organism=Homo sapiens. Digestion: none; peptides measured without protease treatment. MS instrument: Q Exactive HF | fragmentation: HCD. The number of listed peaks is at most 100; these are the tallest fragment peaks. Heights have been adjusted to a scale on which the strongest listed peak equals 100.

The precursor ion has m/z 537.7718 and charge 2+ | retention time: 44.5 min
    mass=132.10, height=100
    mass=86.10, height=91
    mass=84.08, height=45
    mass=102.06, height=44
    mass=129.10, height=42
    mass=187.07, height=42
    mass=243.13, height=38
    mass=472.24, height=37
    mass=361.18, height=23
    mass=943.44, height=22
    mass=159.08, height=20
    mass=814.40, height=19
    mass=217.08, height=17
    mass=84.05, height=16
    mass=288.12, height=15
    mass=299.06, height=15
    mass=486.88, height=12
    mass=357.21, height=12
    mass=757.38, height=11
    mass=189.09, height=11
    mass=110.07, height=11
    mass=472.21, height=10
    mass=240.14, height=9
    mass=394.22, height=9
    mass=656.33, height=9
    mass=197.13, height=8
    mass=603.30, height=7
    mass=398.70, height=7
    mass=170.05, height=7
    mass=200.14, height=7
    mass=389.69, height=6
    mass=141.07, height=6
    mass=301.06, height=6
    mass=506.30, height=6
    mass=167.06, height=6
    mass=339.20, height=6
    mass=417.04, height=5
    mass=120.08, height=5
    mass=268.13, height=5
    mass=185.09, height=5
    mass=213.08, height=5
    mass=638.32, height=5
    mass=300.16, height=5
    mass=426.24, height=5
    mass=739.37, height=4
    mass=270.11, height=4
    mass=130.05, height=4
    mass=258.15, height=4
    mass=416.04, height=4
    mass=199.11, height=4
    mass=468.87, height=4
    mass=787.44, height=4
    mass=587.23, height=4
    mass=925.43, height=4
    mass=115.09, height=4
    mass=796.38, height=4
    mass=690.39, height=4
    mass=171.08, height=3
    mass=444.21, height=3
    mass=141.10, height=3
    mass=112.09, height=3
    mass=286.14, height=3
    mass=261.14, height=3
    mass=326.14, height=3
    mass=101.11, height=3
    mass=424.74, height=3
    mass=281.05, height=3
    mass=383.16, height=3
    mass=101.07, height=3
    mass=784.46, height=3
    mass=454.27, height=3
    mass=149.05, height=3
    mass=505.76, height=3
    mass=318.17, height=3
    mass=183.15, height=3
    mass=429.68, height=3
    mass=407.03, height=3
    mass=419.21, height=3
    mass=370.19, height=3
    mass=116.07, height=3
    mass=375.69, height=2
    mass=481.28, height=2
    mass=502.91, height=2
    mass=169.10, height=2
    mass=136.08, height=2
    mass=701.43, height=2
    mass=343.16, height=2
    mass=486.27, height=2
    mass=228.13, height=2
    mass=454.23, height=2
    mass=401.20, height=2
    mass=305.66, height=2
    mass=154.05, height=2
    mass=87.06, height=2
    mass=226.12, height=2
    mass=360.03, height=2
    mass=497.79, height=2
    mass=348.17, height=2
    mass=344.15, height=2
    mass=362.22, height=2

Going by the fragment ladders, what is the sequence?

Precursor neutral mass is 1073.529 Da (m/z 537.7718, charge state 2+).

y series from the C-terminal end, starting value H2O + H+ (19.018):
y1 132.10: +113.08 = L/I
y2 261.14: +129.04 = E
y3 318.17: +57.03 = G
y4 419.21: +101.04 = T
y6 603.30: +184.09 = a gap, perhaps P + S
From the end of the y ladder to the whole peptide (MH+): 471.24 = an unassigned stretch

b series, reading in from the N-terminus, initial value a proton (1.007):
b2 258.15: +257.14 = a gap, perhaps E + K, or R + T
b3 357.21: +99.06 = V
b4 472.24: +115.03 = D
b6 656.33: +184.09 = a gap, perhaps P + S
b7 757.38: +101.05 = T
b8 814.40: +57.02 = G
b9 943.44: +129.04 = E
Gap between the last b ion and the whole peptide (MH+, less water): 113.09 = L/I

Together the steps give [257.14]VD[184.09]TGEL, with each open stretch written as its mass. Read L as L or I.

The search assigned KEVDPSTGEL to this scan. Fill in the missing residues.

257.14 Da is KE, whose residues add up to 257.138.
184.09 Da is PS, whose residues add up to 184.085.
Peptide mass: 1073.524 Da (calculated).

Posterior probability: 99%
Fragment assignments: 84.05 = Imm-E-H2O | 84.08 = Imm-K-NH3 | 86.10 = Imm-L/I | 101.11 = a1 | 102.06 = Imm-E | 132.10 = y1 | 141.07 = int(TG-H2O) | 159.08 = int(TG) | 171.08 = int(ST-H2O) | 185.09 = int(PS) | 187.07 = int(GE) | 189.09 = int(ST) | 240.14 = b2-H2O | 243.13 = y2-H2O | 258.15 = b2 | 261.14 = y2 | 268.13 = int(PST-H2O) | 286.14 = int(PST) | 300.16 = y3-H2O | 318.17 = y3 | 326.14 = int(EVD-H2O) | 339.20 = b3-H2O | 343.16 = int(PSTG) | 344.15 = int(EVD) | 357.21 = b3 | 370.19 = b7-H2O^2+ | 398.70 = b8-H2O^2+ | 401.20 = y4-H2O | 419.21 = y4 | 454.23 = b4-H2O | 472.21 = int(PSTGE) | 472.24 = b4 | 603.30 = y6 | 638.32 = b6-H2O | 656.33 = b6 | 739.37 = b7-H2O | 757.38 = b7 | 796.38 = b8-H2O | 814.40 = b8 | 925.43 = b9-H2O | 943.44 = b9
Probably mixed in: SEAPPSKM[Oxidation]VL, 2+, precursor 537.78. Ions: 217.08 = b2 | 288.12 = b3 | 506.30 = y4 | 690.39 = y6 | 787.44 = y7